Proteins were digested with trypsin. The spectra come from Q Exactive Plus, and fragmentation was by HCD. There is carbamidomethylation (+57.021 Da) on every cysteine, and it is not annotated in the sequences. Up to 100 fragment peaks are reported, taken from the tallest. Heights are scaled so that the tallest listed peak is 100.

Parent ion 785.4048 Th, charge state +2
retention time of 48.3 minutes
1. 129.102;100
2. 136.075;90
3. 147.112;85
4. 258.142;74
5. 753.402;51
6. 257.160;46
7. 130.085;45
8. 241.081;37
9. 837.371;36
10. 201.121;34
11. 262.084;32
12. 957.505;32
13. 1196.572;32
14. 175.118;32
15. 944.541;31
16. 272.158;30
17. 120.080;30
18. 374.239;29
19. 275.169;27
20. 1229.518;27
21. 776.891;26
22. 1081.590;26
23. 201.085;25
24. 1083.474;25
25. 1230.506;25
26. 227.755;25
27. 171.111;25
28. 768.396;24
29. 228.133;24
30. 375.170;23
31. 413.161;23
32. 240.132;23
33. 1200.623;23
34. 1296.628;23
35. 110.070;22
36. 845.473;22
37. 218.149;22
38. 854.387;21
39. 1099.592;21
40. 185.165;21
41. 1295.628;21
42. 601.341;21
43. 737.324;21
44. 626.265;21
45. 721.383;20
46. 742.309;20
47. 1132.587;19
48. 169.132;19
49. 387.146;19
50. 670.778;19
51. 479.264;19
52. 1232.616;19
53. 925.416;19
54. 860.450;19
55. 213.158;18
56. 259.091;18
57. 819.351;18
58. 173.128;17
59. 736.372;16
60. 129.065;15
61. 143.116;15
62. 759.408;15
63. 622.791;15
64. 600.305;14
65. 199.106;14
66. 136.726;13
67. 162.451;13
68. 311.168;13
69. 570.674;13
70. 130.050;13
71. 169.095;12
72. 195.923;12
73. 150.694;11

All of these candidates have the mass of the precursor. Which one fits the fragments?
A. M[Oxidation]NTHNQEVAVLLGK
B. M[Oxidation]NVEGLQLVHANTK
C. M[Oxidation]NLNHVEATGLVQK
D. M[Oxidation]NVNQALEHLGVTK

Answer: C
The counts of b and y ions that match are 2 for A, 2 for B, 14 for C and 2 for D.

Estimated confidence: 99%
Fragment matches:
H immonium 110.070
y1-18 129.102
y1-17 130.085
y1 147.112
y2-18 257.160
y2-17 258.142
b2 262.084
int. TGL 272.158
y2 275.169
b3-64 311.168
y3 374.239
b3 375.170
b5 626.265
precursor-64^2 753.402
precursor-17^2 776.891
b7-17 837.371
y8 845.473
b7 854.387
b8 925.416
y9 944.541
y10 1081.590
b10 1083.474
b11 1196.572
b12 1295.628
b12 13C 1296.628